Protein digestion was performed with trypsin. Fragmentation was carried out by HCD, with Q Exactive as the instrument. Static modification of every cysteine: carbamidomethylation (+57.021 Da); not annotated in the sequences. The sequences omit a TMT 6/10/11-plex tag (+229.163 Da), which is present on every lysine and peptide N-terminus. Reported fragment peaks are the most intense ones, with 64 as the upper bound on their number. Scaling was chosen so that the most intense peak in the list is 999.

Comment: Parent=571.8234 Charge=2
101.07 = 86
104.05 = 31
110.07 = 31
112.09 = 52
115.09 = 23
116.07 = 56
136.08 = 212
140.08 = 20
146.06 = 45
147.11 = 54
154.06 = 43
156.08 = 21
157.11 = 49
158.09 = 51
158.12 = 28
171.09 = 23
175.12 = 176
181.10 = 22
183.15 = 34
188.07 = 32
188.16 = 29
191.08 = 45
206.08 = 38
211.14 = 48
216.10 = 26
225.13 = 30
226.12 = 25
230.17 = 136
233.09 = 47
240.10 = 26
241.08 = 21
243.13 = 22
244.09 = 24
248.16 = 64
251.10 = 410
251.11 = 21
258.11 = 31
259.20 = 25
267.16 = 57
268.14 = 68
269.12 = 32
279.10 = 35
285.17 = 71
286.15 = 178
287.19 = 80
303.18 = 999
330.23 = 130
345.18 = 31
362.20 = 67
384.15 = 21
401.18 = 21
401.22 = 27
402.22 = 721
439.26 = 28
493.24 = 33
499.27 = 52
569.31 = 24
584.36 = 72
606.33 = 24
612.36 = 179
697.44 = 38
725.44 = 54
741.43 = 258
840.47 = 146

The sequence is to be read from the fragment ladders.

Precursor: m/z 571.8234; charge: 2+; neutral mass: 1141.632 Da.

Take water plus a proton (19.018) as the start and read the y series from the C-terminus:
y1 175.12: +156.10 = R
y2 303.18: +128.06 = Q
y 741.43: +438.25 = a gap that this step does not resolve
The whole peptide (MH+) lies 401.21 above the last y ion, matching a gap (could be D + G, after taking off the terminal +229.16, in either order)

b series | from N-terminus | start H+ (1.007):
b1 287.19: +286.18 = G with the terminal +229.16
b2 402.22: +115.03 = D
b3 499.27: +97.05 = P
b4 612.36: +113.09 = L/I
b5 725.44: +113.08 = L/I
b6 840.47: +115.03 = D
Delta mass, final b ion to full peptide (MH+ minus water): 284.16 = a gap (could be Q + R, in either order)

The spectrum matches GDPLLDQR, whose calculated mass is 1141.629 Da. Note that the steps do not separate L from I.

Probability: 0.99
Peak identities: 101.07 [imm Q] | 112.09 [imm R-NH3] | 157.11 [y1-H2O+] | 158.09 [y1-NH3+] | 175.12 [y1+] | 183.15 [internal PL-CO] | 211.14 [internal PL] | 216.10 [internal DQ-CO] | 230.17 [cleaved tag] | 244.09 [internal DQ] | 259.20 [a1+] | 285.17 [y2-H2O+] | 286.15 [y2-NH3+] | 287.19 [b1+] | 303.18 [y2+] | 401.18 [y3-NH3+] | 402.22 [b2+] | 439.26 [internal DPLL] | 499.27 [b3+] | 584.36 [a4+] | 612.36 [b4+] | 697.44 [a5+] | 725.44 [b5+] | 741.43 [y6+] | 840.47 [b6+]